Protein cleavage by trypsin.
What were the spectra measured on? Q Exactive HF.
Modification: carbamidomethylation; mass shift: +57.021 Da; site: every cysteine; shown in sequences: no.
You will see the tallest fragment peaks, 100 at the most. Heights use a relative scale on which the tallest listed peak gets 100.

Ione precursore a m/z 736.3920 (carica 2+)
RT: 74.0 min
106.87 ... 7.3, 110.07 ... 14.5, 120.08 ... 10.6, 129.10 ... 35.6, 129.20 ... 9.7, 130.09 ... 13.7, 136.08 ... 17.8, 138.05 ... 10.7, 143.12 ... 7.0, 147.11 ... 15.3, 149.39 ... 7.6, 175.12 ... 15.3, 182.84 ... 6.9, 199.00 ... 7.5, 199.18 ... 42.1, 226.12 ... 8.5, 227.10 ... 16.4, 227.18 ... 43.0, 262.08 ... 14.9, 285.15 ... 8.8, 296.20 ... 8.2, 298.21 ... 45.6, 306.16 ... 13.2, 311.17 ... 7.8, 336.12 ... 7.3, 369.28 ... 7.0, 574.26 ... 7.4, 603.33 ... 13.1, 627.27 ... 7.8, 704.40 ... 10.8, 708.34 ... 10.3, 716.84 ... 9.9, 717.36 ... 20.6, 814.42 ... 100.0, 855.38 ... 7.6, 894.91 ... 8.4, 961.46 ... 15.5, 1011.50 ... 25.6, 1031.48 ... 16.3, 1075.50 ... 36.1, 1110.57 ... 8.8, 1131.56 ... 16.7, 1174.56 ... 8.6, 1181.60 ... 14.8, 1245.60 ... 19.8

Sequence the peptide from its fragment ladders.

At charge 2+, a precursor m/z of 736.3920 gives a neutral mass of 1470.769 Da.

The y series is read from the C-terminus and starts from water plus a proton (19.018):
y1 175.12: +156.10 = R
y2 306.16: +131.04 = M
y ion 603.33: +297.17 = a gap of unknown composition
y ion 717.36: +114.03 = N
y ion 814.42: +97.06 = P
y ion 961.46: +147.04 = M(+15.99)
y ion 1075.50: +114.04 = N
y ion 1174.56: +99.06 = V
y ion 1245.60: +71.04 = A
From the last y ion to the whole peptide (MH+): 226.18 = tentatively L/I + L/I

Start at 1.007 (a proton) and follow the b series from the N-terminus:
b2 227.18: +226.17 = tentatively L/I + L/I
b3 298.21: +71.03 = A

From these steps alone: [226.17]AVNM[Oxidation]PN[297.17]MR.

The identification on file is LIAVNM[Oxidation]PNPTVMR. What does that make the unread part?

Gap 226.17 -> LI (226.168)
Gap 297.17 -> PTV (297.169)
Calculated mass 1470.769 Da; observed 1470.769 Da.

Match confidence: confident, 99%
Assigned peaks:
175.12,y1
199.18,a2
227.18,b2
262.08,NM[Oxidation] internal
285.15,AVN internal
298.21,b3
306.16,y2
603.33,y5
717.36,y6
814.42,y7
961.46,y8
1011.50,y9-CH4SO
1075.50,y9
1110.57,y10-CH4SO
1174.56,y10
1181.60,y11-CH4SO
1245.60,y11